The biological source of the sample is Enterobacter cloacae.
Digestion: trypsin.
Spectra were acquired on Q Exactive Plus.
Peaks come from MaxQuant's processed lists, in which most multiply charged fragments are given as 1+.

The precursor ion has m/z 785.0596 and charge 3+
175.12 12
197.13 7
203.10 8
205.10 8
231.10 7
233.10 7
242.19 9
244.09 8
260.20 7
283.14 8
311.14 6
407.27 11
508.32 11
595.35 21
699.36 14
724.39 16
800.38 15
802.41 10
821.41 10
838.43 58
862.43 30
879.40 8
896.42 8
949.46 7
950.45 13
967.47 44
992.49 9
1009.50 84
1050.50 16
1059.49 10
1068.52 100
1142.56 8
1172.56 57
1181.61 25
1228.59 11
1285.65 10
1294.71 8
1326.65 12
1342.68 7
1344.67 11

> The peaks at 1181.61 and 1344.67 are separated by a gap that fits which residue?
The gap equals 163.06 and corresponds to tyrosine (Y), which has a residue mass of 163.06.

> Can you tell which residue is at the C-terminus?
K (lysine).

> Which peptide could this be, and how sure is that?
IKIDNDYFYLTENESTFIK
How sure: high, 99%

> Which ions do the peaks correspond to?
- 203.10: int. TE-28
- 231.10: int. TE
- 242.19: b2
- 244.09: int. EN
- 260.20: y2
- 283.14: int. YF-28
- 311.14: int. YF
- 407.27: y3
- 508.32: y4
- 595.35: y5
- 724.39: y6
- 838.43: y7
- 862.43: b7
- 949.46: y8-18
- 950.45: y8-17
- 967.47: y8
- 1009.50: b8
- 1068.52: y9
- 1172.56: b9
- 1181.61: y10
- 1285.65: b10
- 1326.65: y11-18
- 1344.67: y11

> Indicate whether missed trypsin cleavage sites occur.
The peptide has 1, after K2.

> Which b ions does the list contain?
b2, b7, b8, b9 and b10.

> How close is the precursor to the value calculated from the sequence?
The mass error is +1.9 ppm, as the calculated m/z is 785.0581.